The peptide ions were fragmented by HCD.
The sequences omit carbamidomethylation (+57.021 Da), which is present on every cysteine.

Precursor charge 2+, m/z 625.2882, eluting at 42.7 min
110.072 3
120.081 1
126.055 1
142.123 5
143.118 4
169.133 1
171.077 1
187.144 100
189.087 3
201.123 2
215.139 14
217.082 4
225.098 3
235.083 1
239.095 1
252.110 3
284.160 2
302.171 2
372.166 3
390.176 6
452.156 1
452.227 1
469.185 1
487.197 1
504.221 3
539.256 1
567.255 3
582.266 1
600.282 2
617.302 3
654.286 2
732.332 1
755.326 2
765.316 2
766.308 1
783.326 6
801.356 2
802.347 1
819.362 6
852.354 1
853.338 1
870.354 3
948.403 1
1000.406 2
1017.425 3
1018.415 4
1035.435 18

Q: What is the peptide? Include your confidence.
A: TISESDLNHSF (0.99)

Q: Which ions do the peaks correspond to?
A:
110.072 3 H immonium
120.081 1 F immonium
126.055 1 unassigned
142.123 5 unassigned
143.118 4 unassigned
169.133 1 unassigned
171.077 1 unassigned
187.144 100 a2
189.087 3 internal SE-CO
201.123 2 internal IS
215.139 14 b2
217.082 4 internal SE
225.098 3 internal HS
235.083 1 unassigned
239.095 1 unassigned
252.110 3 internal NH
284.160 2 b3-H2O
302.171 2 b3
372.166 3 y3-H2O
390.176 6 y3
452.156 1 unassigned
452.227 1 internal LNHS
469.185 1 unassigned
487.197 1 y4-NH3
504.221 3 y4
539.256 1 unassigned
567.255 3 unassigned
582.266 1 unassigned
600.282 2 y5-NH3
617.302 3 y5
654.286 2 unassigned
732.332 1 y6
755.326 2 unassigned
765.316 2 unassigned
766.308 1 unassigned
783.326 6 unassigned
801.356 2 y7-H2O
802.347 1 unassigned
819.362 6 y7
852.354 1 unassigned
853.338 1 unassigned
870.354 3 unassigned
948.403 1 y8
1000.406 2 unassigned
1017.425 3 y9-H2O
1018.415 4 y9-NH3
1035.435 18 y9

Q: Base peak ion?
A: It is a2 at m/z 187.144: the first 2 residues (TI), charge 1+, minus CO.

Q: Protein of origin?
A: Ubiquitin-conjugating enzyme E2 J1 (UBE2J1, Q9Y385), residues 195 to 205.

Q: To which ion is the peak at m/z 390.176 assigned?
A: mz=390.176; ion=y3; description=the last 3 residues (HSF), charge 1+

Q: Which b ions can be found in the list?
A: b2 and b3.